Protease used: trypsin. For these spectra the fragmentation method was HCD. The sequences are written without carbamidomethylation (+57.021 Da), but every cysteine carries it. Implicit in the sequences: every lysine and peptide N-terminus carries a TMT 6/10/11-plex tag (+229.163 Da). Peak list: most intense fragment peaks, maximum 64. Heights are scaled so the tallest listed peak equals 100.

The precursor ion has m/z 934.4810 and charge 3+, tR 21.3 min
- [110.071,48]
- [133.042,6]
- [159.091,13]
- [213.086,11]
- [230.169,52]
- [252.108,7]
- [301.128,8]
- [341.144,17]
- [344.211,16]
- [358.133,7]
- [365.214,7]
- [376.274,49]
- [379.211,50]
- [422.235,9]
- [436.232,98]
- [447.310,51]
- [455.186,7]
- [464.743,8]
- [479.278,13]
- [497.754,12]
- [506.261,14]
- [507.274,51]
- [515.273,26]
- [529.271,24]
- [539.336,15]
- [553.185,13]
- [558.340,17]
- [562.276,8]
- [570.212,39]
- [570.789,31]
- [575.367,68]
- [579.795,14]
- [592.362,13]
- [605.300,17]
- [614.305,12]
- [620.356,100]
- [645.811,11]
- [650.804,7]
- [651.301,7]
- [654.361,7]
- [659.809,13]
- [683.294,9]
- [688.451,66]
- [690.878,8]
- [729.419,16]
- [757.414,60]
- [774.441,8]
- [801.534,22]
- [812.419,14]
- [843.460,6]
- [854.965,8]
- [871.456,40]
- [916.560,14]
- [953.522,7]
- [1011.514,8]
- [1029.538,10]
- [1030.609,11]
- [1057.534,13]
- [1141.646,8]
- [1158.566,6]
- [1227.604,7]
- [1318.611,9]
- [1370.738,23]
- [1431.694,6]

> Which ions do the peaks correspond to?
| m/z | ion |
|---|---|
| 376.274 | y1 +K |
| 447.310 | y2 +A |
| 575.367 | y3 +Q |
| 688.451 | y4 +I |
| 801.534 | y5 +I |
| 916.560 | y6 +D |
| 1030.609 | y7 +N |
| 1370.738 | y10 +PDQ |
| 344.211 | b1 +N |
| 507.274 | b2 +Y |
| 620.356 | b3 +L |
| 757.414 | b4 +H |
| 379.211 | b4^2+ |
| 871.456 | b5 +N |
| 436.232 | b5^2+ |
| 1057.534 | b6 +W |
| 529.271 | b6^2+ |
| 579.795 | b7^2+ +T |
| 1318.611 | b8 +C |
| 659.809 | b8^2+ |
| 1431.694 | b9 +L |
| 558.340 | y3-NH3 |
| 570.789 | b7-H2O^2+ |
| 650.804 | b8-H2O^2+ |
| 651.301 | b8-NH3^2+ |
| 479.278 | a2 |
| 592.362 | a3 |
| 729.419 | a4 |
| 843.460 | a5 |
| 1029.538 | a6 |
| 213.086 | PD internal |
| 252.108 | HN internal |
| 301.128 | NW internal |
| 341.144 | PDQ internal |
| 358.133 | DQN internal |
| 455.186 | PDQN internal |
| 570.212 | PDQND internal |
| 683.294 | PDQNDI internal |
| 110.071 | imm(H) |
| 133.042 | imm(C(cam)) |
| 159.091 | imm(W) |
| 230.169 | whole tag |

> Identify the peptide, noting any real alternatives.
1. NYLHNWTCLPDQNDIIQAK (confidence 99%)

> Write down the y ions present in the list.
y1, y2, y3, y4, y5, y6, y7 and y10.